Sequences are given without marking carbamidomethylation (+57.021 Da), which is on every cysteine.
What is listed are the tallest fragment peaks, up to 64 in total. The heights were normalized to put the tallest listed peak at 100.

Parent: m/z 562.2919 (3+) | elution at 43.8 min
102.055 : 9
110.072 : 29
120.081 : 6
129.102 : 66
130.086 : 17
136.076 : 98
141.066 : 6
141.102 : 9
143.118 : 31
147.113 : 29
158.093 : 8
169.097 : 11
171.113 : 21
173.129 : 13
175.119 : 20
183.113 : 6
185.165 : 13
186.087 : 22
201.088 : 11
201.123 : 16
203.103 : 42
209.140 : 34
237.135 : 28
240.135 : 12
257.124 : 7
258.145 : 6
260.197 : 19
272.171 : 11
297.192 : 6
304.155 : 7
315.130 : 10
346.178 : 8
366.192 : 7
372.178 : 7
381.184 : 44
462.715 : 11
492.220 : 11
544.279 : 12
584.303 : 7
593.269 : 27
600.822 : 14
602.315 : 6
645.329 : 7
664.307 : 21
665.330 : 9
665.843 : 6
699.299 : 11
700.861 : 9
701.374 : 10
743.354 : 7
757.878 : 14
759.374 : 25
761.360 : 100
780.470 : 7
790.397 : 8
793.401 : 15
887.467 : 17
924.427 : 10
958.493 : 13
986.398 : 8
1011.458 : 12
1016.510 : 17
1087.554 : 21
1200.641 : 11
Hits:
#1 VANAELAEKNNNLER [99%]
PTMs: none
Formula: C69H117N23O26
Bond coverage: 11 of 14
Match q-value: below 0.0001
Source protein: Paramyosin (DPMN_112278, A0A9D4QQI0)
Assigned peaks:
102.055 : 9 imm. E
110.072 : 29 unassigned
120.081 : 6 unassigned
129.102 : 66 unassigned
130.086 : 17 unassigned
136.076 : 98 unassigned
141.066 : 6 unassigned
141.102 : 9 unassigned
143.118 : 31 a2
147.113 : 29 unassigned
158.093 : 8 y1-NH3
169.097 : 11 unassigned
171.113 : 21 b2
173.129 : 13 unassigned
175.119 : 20 y1
183.113 : 6 unassigned
185.165 : 13 unassigned
186.087 : 22 unassigned
201.088 : 11 unassigned
201.123 : 16 unassigned
203.103 : 42 unassigned
209.140 : 34 unassigned
237.135 : 28 unassigned
240.135 : 12 unassigned
257.124 : 7 internal-ANA
258.145 : 6 unassigned
260.197 : 19 unassigned
272.171 : 11 unassigned
297.192 : 6 unassigned
304.155 : 7 unassigned
315.130 : 10 internal-NAE
346.178 : 8 unassigned
366.192 : 7 unassigned
372.178 : 7 unassigned
381.184 : 44 unassigned
462.715 : 11 unassigned
492.220 : 11 unassigned
544.279 : 12 y9^2
584.303 : 7 unassigned
593.269 : 27 unassigned
600.822 : 14 y10^2
602.315 : 6 unassigned
645.329 : 7 y5
664.307 : 21 unassigned
665.330 : 9 y11^2
665.843 : 6 unassigned
699.299 : 11 unassigned
700.861 : 9 y12^2
701.374 : 10 unassigned
743.354 : 7 unassigned
757.878 : 14 y13^2
759.374 : 25 y6
761.360 : 100 unassigned
780.470 : 7 unassigned
790.397 : 8 unassigned
793.401 : 15 y14^2
887.467 : 17 y7
924.427 : 10 unassigned
958.493 : 13 unassigned
986.398 : 8 unassigned
1011.458 : 12 unassigned
1016.510 : 17 y8
1087.554 : 21 y9
1200.641 : 11 y10

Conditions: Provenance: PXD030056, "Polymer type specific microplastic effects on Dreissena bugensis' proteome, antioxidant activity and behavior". Sample origin: Dreissena rostriformis bugensis. Conditions of this sample: material: digestive gland. Protein cleavage by trypsin. The instrument was Q Exactive HF-X.